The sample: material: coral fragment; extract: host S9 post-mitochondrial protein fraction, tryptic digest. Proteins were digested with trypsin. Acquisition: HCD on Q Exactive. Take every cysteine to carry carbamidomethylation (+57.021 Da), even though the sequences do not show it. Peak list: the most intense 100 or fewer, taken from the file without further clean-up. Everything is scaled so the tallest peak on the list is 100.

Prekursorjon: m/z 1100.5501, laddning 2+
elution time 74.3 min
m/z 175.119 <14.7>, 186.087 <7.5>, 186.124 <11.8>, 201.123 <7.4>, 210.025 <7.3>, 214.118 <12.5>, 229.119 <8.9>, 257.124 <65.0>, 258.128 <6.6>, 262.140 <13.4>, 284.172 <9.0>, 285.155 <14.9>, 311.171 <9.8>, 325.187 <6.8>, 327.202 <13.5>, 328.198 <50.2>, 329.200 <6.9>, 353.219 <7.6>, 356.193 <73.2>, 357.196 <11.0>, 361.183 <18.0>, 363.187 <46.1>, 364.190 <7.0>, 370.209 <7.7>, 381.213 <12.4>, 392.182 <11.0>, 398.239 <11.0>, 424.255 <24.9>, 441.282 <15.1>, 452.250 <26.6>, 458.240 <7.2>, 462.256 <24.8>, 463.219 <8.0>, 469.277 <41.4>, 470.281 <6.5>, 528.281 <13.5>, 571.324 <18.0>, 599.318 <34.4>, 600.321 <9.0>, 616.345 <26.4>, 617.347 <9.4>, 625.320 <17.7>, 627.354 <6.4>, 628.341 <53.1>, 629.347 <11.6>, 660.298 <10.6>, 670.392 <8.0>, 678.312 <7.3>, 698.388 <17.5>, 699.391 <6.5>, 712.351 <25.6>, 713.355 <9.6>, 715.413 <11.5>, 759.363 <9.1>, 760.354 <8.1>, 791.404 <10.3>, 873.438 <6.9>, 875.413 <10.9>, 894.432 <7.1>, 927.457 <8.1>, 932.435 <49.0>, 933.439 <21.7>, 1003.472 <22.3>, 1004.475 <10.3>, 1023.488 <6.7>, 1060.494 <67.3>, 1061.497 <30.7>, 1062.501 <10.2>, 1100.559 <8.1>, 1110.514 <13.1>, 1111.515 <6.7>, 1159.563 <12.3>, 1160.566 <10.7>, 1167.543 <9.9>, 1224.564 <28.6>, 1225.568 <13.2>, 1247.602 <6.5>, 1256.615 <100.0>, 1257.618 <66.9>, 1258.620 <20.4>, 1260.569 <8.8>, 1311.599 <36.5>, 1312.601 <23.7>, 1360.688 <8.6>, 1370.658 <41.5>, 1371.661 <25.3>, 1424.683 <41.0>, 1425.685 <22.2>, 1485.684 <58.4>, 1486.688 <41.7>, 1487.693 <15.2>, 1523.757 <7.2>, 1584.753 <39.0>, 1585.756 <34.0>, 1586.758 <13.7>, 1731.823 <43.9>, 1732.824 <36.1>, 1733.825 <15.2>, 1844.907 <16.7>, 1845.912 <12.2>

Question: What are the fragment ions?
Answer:
1256.615: y12
356.193: b4
1060.494: y10
1257.618: y12 13C
257.124: b3
1485.684: y14
328.198: a4
932.435: y8
363.187: y3
1731.823: y16
1486.688: y14 13C
1370.658: y13
469.277: b5
1584.753: y15
1732.824: y16 13C
599.318: b6-NH3
1585.756: y15 13C
1061.497: y10 13C
452.250: b5-NH3
616.345: b6
712.351: y6
1371.661: y13 13C
462.256: y4
1003.472: y9
933.439: y8 13C
1258.620: y12 13C2
625.320: y5
698.388: b7-NH3
1844.907: y17
1487.693: y14 13C2
1733.825: y16 13C2
441.282: a5
285.155: internal ANV
1586.758: y15 13C2
327.202: internal NVL
262.140: y2
214.118: internal NV
1159.563: y11
1845.912: y17 13C
186.124: internal NV-CO
715.413: b7
357.196: b4 13C
398.239: internal ANVL
875.413: y7
1160.566: y11 13C
1004.475: y9 13C
1062.501: y10 13C2
311.171: internal NPV
713.355: y6 13C
617.347: b6 13C
600.321: b6-NH3 13C
927.457: b9-NH3
186.087: internal AN
201.123: internal VT
364.190: y3 13C
329.200: a4 13C
325.187: internal PVGA
258.128: b3 13C
470.281: b5 13C
699.391: b7-NH3 13C

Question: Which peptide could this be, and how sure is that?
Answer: {"AANVLFVDNPVGAGYSYVTDK": "99%"}

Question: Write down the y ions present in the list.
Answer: y2, y3, y4, y5, y6, y7, y8, y9, y10, y11, y12, y13, y14, y15, y16 and y17.

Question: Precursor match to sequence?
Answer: Calculated m/z: 1100.5497; error: +0.4 ppm.

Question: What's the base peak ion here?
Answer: m/z 1256.615 is assigned as y12, that is, the last 12 residues (PVGAGYSYVTDK), charge 1+.